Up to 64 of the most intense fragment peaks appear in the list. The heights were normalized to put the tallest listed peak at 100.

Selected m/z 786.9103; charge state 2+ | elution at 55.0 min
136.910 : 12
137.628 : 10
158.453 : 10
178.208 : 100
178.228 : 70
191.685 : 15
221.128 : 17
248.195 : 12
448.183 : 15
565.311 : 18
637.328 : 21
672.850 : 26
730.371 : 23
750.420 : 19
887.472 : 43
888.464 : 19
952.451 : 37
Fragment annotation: 887.472 y7 | 672.850 y10++ | 730.371 y11++ | 637.328 y5 | 750.420 y6 | 565.311 y8++
Proposed sequence: LDSQK(gg)HIDFSLR - confident
PTMs: a diglycine remnant of ubiquitin on K5; Precursor error: +0.3 ppm; Backbone bonds with an ion: 6 of 11; Protein match: Small ribosomal subunit protein uS4 (RPS9, P46781); Organism: Homo sapiens

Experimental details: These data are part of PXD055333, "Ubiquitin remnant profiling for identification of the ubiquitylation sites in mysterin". Species of origin: Homo sapiens. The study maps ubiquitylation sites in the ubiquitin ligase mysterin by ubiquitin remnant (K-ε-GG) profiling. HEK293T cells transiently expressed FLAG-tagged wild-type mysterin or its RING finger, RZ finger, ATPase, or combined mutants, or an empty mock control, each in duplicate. Sample details: strain: HEK293T; material: cells; extract: K-ε-GG ubiquitin remnant peptide enrichment. Digestion: trypsin. Spectra from Orbitrap Fusion Lumos, fragmentation method HCD.